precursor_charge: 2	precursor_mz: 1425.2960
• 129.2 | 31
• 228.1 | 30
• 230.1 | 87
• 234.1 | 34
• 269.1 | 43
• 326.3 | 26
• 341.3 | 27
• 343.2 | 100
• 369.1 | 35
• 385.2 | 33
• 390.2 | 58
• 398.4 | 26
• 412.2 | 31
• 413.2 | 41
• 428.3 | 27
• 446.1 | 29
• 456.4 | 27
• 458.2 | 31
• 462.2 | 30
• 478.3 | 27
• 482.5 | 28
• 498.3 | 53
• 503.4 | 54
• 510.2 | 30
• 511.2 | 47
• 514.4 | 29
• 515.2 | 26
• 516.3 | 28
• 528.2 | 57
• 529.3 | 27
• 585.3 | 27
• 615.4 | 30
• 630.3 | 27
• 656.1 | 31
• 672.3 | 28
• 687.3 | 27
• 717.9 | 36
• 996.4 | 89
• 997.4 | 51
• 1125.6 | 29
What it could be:
1. TISSIGGLGTTHFAPIVNAPEVAILGVSK (0.30)
2. ERVTALGGVLAISC(+57.02)THGTRVSVSLPLR (0.25)
Labelled peaks, assuming the first: y1-H2O 129.2, y2 234.1, y4 390.2, y5 503.4, b14^2 672.3, y7 687.3, b12 1125.6

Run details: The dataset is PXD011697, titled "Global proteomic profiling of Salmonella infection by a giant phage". Source species: Salmonella phage SPN3US. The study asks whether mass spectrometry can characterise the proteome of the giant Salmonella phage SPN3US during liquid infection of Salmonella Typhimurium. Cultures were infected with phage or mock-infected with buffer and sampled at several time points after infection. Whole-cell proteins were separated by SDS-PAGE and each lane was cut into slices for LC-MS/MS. Recorded for this sample: material: cells; medium: M9CA medium with glucose. Digestion enzyme: trypsin. Instrument of acquisition: Orbitrap Fusion Lumos. Fragments were measured at unit resolution, so match them within 0.5 m/z.